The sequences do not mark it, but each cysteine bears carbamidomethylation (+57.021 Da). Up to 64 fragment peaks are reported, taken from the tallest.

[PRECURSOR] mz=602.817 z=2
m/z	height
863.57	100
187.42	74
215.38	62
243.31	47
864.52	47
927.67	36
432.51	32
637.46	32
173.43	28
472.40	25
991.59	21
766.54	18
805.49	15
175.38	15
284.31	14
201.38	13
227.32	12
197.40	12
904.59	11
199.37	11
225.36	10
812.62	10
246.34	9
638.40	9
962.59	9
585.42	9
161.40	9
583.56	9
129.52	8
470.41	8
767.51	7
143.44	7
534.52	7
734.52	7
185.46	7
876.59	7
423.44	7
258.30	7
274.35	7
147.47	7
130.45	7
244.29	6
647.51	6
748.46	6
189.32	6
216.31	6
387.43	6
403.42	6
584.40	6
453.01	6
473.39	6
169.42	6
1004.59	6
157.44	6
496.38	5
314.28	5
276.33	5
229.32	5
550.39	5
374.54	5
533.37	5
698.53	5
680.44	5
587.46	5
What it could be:
1) ELVPESFVER [99%]
PTMs: none; Theoretical neutral mass: 1203.6136 Da; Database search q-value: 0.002; Protein match: DM10 domain-containing protein (Tb11.47.0006, Q387A9); Location: 103-112; Species: Trypanosoma brucei; Order not fixed by the main ion series: E1-L2, S6-F7, V8-E9
Assignments: 175.38 y1, 215.38 a2, 225.36 b2-18, 243.31 b2, 314.28 a3, 403.42 y3, 432.51 y7^2, 533.37 y4-17, 637.46 y5, 638.40 y5 13C, 748.46 y6-18, 766.54 y6, 767.51 y6 13C, 863.57 y7, 864.52 y7 13C, 962.59 y8

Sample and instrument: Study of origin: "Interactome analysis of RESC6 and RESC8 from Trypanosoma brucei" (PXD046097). Sample organism: Trypanosoma brucei. Protein digestion was performed with trypsin. Mass spectrometer Orbitrap Fusion Lumos, fragmentation HCD. Fragment tolerance: 0.5 m/z.